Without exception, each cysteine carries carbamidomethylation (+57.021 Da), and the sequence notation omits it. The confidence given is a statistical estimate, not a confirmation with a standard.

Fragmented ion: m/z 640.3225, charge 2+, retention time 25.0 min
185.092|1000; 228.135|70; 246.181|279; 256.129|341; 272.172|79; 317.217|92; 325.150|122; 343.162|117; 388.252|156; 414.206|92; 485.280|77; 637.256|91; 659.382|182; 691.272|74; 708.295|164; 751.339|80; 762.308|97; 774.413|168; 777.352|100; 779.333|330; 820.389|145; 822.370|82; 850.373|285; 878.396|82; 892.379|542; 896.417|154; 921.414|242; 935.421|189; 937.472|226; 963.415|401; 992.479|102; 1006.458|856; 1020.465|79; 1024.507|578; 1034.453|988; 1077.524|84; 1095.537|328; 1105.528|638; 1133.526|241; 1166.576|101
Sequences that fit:
* [+42.0106]-AAASYDRDAAVK (confidence 90%)
Molecular formula: C54H86N16O20 | Error: +7.8 ppm | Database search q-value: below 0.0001 | From protein: Uncharacterized protein (LMXM_36_0560, E9ASH5) | Location: 2-13 | Protein's organism: Leishmania mexicana | Measured neutral mass: 1278.630 Da
Fragment matches: 185.092 -> b2 | 1034.453 -> b10 | 1006.458 -> a10 | 1105.528 -> a11 | 1024.507 -> y9 | 892.379 -> b8 | 963.415 -> b9 | 256.129 -> b3 | 1095.537 -> y10 | 246.181 -> y2 | 1133.526 -> b11 | 937.472 -> y8 | 935.421 -> a9 | 659.382 -> y6 | 774.413 -> y7 | 388.252 -> y4 | 325.150 -> b4-H2O | 343.162 -> b4 | 1166.576 -> y11 | 777.352 -> b7 | 317.217 -> y3 | 414.206 -> internal-RDAA | 1077.524 -> y10-H2O | 228.135 -> a3

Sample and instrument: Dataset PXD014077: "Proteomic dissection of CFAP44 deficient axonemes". Taxonomy: Leishmania mexicana MHOM/GT/2001/U1103. Recorded for this sample: strain: MHOM/GT/2001/U1103 Cas9 T7; material: flagellar skeletons (axonemes) of promastigotes; genotype: parental (Cas9 T7); extract: detergent- and salt-insoluble flagellar skeleton fraction. Cleavage enzyme: trypsin. Tandem mass spectra were obtained on Q Exactive by means of HCD fragmentation.